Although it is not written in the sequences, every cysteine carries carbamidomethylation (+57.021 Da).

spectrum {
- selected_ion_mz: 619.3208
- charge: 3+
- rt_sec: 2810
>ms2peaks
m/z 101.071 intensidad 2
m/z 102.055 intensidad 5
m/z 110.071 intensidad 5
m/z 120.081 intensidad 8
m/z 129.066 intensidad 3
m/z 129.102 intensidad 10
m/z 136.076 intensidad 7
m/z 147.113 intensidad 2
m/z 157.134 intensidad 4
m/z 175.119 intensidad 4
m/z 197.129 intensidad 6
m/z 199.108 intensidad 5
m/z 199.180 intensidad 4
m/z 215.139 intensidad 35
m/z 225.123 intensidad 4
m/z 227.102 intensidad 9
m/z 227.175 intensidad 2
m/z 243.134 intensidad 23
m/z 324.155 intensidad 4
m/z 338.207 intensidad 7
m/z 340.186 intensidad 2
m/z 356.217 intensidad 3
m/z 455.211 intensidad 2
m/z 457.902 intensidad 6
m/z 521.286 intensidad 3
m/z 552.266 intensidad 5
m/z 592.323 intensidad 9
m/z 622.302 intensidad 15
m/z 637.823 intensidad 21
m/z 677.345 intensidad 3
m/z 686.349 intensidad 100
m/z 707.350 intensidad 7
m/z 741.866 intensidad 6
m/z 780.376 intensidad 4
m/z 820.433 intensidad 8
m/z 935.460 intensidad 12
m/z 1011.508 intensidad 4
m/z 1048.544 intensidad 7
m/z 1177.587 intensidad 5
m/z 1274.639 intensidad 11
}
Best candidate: EILEPPEIDLDASMRK, near certain, 99%
Modified residues: none | Error: +0.5 ppm | Bonds covered: 12 of 15 | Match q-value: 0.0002 | Protein match: Titin (TTN, Q8WZ42) | Position in protein: 19526-19541 | Organism: Homo sapiens | Neutral mass: 1854.941 Da | Stretches of unproven order: E1-I2, S13-R15
Assignments:
102.055 a1+
129.102 y1-H2O+
147.113 y1+
199.108 internal EP-CO
199.180 internal IL-CO
215.139 a2+
225.123 b2-H2O+
227.102 internal EP
227.175 internal IL
243.134 b2+
324.155 internal EPP
338.207 b3-H2O+
340.186 internal LEP
356.217 b3+
455.211 internal PEID
521.286 y4+
552.266 internal PPEID
592.323 y5+
637.823 y11++
677.345 y12-H2O++
686.349 y12++
707.350 y6+
741.866 y13-H2O++
820.433 y7+
935.460 y8+
1048.544 y9+
1177.587 y10+
1274.639 y11+

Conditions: Sample species: Homo sapiens. Recorded for this sample: material: right atrium biopsy; clinical group: mitral valve regurgitation; fraction: 6. The protease here was trypsin. Spectra were acquired by HCD fragmentation; the instrument was Q Exactive.